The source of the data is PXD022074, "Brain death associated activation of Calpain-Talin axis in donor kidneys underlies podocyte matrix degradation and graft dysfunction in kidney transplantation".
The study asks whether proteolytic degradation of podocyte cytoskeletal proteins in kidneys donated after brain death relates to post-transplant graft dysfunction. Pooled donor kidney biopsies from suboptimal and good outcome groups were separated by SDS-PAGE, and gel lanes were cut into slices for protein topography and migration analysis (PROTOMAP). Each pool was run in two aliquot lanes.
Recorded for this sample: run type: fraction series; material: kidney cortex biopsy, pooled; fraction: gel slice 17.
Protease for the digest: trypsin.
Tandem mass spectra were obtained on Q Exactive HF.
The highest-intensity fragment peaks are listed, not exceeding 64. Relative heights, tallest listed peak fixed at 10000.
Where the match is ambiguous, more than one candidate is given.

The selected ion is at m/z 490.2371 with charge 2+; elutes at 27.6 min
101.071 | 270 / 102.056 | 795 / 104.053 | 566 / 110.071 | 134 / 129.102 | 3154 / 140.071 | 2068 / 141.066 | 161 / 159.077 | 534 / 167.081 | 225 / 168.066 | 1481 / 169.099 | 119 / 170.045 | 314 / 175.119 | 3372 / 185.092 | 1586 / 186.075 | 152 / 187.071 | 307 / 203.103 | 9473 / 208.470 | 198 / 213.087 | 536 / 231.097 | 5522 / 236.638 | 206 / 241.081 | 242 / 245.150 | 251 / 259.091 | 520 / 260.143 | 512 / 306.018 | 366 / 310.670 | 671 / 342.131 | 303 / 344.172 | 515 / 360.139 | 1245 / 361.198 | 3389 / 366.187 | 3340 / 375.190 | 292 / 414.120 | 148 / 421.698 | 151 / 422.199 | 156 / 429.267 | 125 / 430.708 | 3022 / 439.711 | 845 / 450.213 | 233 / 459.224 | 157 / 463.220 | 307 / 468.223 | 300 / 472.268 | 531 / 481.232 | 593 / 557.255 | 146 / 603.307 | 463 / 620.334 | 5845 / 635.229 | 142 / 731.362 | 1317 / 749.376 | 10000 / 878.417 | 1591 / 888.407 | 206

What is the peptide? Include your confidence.
TEEMKWR 99%

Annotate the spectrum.
175.12 = y1, 361.20 = y2, 620.33 = y4, 310.67 = y4²⁺, 749.38 = y5, 375.19 = y5²⁺, 878.42 = y6, 439.71 = y6²⁺, 231.10 = b2, 360.14 = b3, 344.17 = y2-NH3, 472.27 = y3-NH3, 603.31 = y4-NH3, 731.36 = y5-H2O, 366.19 = y5-H2O²⁺, 430.71 = y6-H2O²⁺, 213.09 = b2-H2O, 342.13 = b3-H2O, 203.10 = a2, 481.23 = p-H2O²⁺, 241.08 = internal-EE-H2O, 259.09 = internal-EE, 260.14 = internal-MK, 102.06 = imm E, 104.05 = imm M

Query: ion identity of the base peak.
It is y5 at m/z 749.376: the last 5 residues (EMKWR), charge 1+.

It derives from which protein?
Prostaglandin E synthase 2 (PTGES2, Q9H7Z7), residues 229 to 235.

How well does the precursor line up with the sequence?
The deviation from the calculated m/z of 490.2369 is +0.4 ppm.

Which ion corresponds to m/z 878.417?
m/z 878.417 is identified as y6, representing the last 6 residues (EEMKWR), charge 1+.